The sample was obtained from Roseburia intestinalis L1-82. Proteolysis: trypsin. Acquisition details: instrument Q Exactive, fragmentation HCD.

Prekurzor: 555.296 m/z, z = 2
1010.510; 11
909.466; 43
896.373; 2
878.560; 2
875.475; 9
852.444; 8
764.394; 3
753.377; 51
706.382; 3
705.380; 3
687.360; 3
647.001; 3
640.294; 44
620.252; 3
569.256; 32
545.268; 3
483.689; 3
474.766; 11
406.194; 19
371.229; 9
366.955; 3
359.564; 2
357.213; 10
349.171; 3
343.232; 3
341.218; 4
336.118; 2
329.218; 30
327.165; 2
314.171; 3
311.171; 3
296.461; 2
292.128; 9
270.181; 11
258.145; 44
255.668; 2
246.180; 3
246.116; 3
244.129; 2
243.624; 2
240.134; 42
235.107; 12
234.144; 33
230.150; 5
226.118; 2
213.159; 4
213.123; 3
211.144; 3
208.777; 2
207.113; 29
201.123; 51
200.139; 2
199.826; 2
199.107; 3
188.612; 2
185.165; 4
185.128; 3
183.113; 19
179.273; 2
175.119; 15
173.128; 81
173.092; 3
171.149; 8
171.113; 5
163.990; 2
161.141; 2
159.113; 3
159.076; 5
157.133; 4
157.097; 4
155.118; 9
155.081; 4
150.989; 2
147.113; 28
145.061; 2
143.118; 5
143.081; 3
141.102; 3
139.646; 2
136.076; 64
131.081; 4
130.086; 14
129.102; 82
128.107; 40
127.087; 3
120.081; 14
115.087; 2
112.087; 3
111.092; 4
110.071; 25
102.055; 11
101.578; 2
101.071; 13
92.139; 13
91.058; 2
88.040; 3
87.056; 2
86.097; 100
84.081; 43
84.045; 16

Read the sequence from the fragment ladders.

Precursor m/z = 555.296, charge = 2+, neutral mass = 1108.577 Da.

The y ions, taken from the C-terminus, build up from water plus a proton (19.018):
y1 147.113: +128.095 = K
y2 234.144: +87.031 = S
y3 349.171: +115.027 = D
y4 406.194: +57.023 = G
y5 569.256: +163.062 = Y
y6 640.294: +71.038 = A
y7 753.377: +113.083 = L/I
y8 852.444: +99.067 = V
y9 909.466: +57.022 = G
y10 1010.510: +101.044 = T
Whole peptide (MH+) minus the last y ion: 99.07 = V

b ladder, starting at 1.007 for a proton, read from the N-terminus:
b2 201.123: +200.116 = a mass that would fit L/I + S, or T + V
b3 258.145: +57.022 = G
b4 357.213: +99.068 = V

Sequence matched: VTGVIAYGDSK (theoretical mass 1108.576 Da). The steps do not tell L from I, so the letters chosen there are not shown by the ladders.

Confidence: firm, 99%
Ion assignments:
| m/z | ion |
|---|---|
| 84.08 | K-NH3 immonium |
| 86.10 | L/I immonium |
| 88.04 | D immonium |
| 129.10 | y1-H2O |
| 130.09 | y1-NH3 |
| 131.08 | int. TG-CO |
| 136.08 | Y immonium |
| 147.11 | y1 |
| 157.10 | int. GV |
| 157.13 | int. IA-CO |
| 159.08 | int. TG |
| 173.13 | a2 |
| 183.11 | b2-H2O |
| 185.13 | int. IA |
| 185.17 | int. VI-CO |
| 201.12 | b2 |
| 207.11 | int. AY-CO |
| 213.16 | int. VI |
| 230.15 | a3 |
| 234.14 | y2 |
| 235.11 | int. AY |
| 240.13 | b3-H2O |
| 258.15 | b3 |
| 270.18 | int. GVI |
| 292.13 | int. AYG |
| 329.22 | a4 |
| 336.12 | int. YGD |
| 341.22 | int. GVIA |
| 349.17 | y3 |
| 357.21 | b4 |
| 371.23 | int. TGVI |
| 406.19 | y4 |
| 569.26 | y5 |
| 640.29 | y6 |
| 753.38 | y7 |
| 852.44 | y8 |
| 909.47 | y9 |
| 1010.51 | y10 |